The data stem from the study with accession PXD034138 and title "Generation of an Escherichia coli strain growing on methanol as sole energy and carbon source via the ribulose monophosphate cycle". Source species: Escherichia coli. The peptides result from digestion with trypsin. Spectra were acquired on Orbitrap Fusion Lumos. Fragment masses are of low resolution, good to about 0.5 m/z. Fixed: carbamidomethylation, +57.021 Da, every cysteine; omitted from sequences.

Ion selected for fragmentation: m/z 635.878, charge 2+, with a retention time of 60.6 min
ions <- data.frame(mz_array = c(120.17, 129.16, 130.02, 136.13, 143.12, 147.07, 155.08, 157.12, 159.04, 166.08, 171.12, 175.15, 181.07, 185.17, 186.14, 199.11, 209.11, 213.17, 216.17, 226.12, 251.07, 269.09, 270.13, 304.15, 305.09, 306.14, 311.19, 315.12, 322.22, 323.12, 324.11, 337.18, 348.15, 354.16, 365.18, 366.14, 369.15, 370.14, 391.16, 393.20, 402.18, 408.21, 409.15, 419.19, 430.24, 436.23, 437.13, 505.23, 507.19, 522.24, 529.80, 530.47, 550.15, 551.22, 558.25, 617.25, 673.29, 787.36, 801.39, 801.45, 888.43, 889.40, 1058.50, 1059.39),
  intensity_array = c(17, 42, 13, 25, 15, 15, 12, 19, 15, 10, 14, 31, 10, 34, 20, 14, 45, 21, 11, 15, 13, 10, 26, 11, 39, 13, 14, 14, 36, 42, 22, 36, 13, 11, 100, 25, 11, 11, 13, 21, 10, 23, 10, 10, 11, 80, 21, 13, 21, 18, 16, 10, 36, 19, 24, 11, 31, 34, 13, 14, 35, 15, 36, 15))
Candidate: VLGLSKDQALAR (confidence 0.99)
PTMs: none; Formula: C55H99N17O17; Monoisotopic mass: 1269.7405 Da; Share of listed intensity explained: 35%; Backbone bonds with an ion: 8 of 11; Source protein: Arginine transport ATP-binding protein ArtP (artP, P0AAF8); Residues: 110-121; Protein's organism: Escherichia coli; Neutral mass: 1269.741 Da; Order taken from the database: V1-L2, A9-A11
Peak labels:
* 175.15 = y1+
* 430.24 = y4+
* 558.25 = y5+
* 673.29 = y6+
* 337.18 = y6++
* 801.45 = y7+
* 888.43 = y8+
* 1058.50 = y10+
* 529.80 = y10++
* 213.17 = b2+
* 270.13 = b3+
* 157.12 = y1-H2O+
* 365.18 = b4-H2O+
* 185.17 = a2+
* 366.14 = b4-H2O+ isotope
* 889.40 = y8+ isotope
* 1059.39 = y10+ isotope